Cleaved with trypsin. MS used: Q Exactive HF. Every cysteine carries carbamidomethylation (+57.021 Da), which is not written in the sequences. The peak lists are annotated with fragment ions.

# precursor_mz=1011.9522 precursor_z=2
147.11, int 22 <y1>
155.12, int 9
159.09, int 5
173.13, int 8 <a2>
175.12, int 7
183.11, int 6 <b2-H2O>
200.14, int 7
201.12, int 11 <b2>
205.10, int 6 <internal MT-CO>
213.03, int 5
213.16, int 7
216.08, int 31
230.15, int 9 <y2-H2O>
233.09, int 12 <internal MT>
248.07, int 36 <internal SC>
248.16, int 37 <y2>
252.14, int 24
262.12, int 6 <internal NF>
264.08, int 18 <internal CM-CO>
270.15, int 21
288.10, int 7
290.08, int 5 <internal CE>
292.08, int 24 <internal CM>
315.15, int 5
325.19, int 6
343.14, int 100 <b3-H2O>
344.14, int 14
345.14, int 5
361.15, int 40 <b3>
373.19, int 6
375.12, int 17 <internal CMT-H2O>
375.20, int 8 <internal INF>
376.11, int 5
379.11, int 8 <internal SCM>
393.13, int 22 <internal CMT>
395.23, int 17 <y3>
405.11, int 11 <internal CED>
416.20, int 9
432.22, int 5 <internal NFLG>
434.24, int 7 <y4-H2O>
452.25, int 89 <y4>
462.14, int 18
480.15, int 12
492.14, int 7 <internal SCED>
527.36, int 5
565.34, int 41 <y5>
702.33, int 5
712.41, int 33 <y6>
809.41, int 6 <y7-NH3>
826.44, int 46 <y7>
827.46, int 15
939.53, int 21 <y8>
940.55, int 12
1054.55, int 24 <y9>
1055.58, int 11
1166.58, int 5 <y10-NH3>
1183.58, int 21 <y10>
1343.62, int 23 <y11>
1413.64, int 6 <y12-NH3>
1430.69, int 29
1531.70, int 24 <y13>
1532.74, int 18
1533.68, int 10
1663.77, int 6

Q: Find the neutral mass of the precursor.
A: Mass (neutral) 2021.890 Da, computed as (m/z − 1.00728) × 2.

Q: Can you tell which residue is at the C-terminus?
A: Lysine (K)

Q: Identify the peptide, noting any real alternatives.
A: LSCMTSCEDINFLGFTK (high, 99%)

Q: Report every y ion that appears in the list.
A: y1, y2, y3, y4, y5, y6, y7, y8, y9, y10, y11 and y13.

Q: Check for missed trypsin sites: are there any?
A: No.